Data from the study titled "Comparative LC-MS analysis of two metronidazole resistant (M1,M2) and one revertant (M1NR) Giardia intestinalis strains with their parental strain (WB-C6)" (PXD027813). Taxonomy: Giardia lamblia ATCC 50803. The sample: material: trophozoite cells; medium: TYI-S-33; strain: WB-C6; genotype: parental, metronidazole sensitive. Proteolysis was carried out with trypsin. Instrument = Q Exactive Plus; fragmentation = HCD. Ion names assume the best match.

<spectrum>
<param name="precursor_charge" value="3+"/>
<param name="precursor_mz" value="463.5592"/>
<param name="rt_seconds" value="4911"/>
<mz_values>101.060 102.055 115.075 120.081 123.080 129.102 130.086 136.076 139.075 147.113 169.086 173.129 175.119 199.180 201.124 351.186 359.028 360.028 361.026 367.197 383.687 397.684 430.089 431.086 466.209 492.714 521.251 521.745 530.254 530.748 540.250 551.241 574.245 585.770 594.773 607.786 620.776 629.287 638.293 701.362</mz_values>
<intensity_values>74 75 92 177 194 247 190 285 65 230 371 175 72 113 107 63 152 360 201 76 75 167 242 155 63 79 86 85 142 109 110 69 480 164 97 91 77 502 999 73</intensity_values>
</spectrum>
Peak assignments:
y(11)++: 638.293
y(11)-H2O++: 629.287
Y immonium: 136.076
y(1)-H2O: 129.102
y(1): 147.113
y(1)-NH3: 130.086
a(2): 173.129
y(10)-H2O++: 585.770
y(9)++: 530.254
b(2): 201.124
y(10)++: 594.773
y(9)-H2O++: 521.251
y(9)-NH3++: 521.745
y(3): 367.197
E immonium: 102.055
Assignment: LSELLAEVEGYK with a calcium ion in place of two protons (+37.947 Da); the site is not settled
Match probability: 40%
Precursor neutral mass: 1387.656 Da